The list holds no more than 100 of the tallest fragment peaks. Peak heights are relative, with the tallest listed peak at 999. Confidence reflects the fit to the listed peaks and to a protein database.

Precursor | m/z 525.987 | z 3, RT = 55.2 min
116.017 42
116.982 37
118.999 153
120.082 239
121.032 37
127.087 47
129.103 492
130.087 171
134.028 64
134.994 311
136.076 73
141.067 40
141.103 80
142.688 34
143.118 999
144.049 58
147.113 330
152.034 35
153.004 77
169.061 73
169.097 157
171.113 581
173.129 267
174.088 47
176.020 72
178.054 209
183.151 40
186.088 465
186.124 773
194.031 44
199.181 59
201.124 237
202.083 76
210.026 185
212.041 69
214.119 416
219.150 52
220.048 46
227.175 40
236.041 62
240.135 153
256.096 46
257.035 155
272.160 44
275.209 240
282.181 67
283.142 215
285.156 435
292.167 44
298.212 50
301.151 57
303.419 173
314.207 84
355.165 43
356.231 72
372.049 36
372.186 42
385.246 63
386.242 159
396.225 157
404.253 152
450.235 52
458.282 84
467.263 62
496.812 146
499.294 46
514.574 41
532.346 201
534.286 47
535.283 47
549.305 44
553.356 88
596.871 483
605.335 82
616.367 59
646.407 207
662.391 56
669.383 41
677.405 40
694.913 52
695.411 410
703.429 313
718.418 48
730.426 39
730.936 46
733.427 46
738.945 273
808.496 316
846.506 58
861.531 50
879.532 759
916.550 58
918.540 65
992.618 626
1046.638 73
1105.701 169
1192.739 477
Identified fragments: y(1) +K = 147.113, y(2) +K = 275.209, y(3) +E = 404.253, y(4) +K = 532.346, y(5) +Y = 695.411, y(6) +L = 808.496, y(7) +A = 879.532, y(8) +L = 992.618, y(8)++ = 496.812, y(9) +L = 1105.701, y(9)++ = 553.356, y(10) +S = 1192.739, y(10)++ = 596.871, y(11)++ +V = 646.407, y(12)++ +N = 703.429, y(13)++ +A = 738.945, b(2) +VA = 171.113, b(3) +N = 285.156, y(1)-H2O = 129.103, y(1)-NH3 = 130.087, y(3)-H2O = 386.242, y(5)-H2O = 677.405, y(7)-H2O = 861.531, y(12)-NH3++ = 694.913, y(13)-NH3++ = 730.426, a(2) = 143.118, SL-CO internal = 173.129, AN internal = 186.088, NV-CO internal = 186.124, LL-CO internal = 199.181, SL internal = 201.124, NV internal = 214.119, LL internal = 227.175, NVS-H2O internal = 283.142, YK internal = 292.167, LLA internal = 298.212, NVS internal = 301.151, SLL internal = 314.207, SLLA internal = 385.246, YKEK internal = 549.305, immonium Y = 136.076
Call: VANVSLLALYKEKK (99%)
Modifications: none; Theoretical neutral mass: 1574.9396 Da; Share of listed intensity explained: 72%; Organism: Drosophila virilis; Order taken from the database: none

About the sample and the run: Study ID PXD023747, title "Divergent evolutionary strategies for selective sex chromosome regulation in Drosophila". The material is from Drosophila virilis. The protease used was trypsin. Instrument used: Q Exactive HF. Fragmentation used: HCD.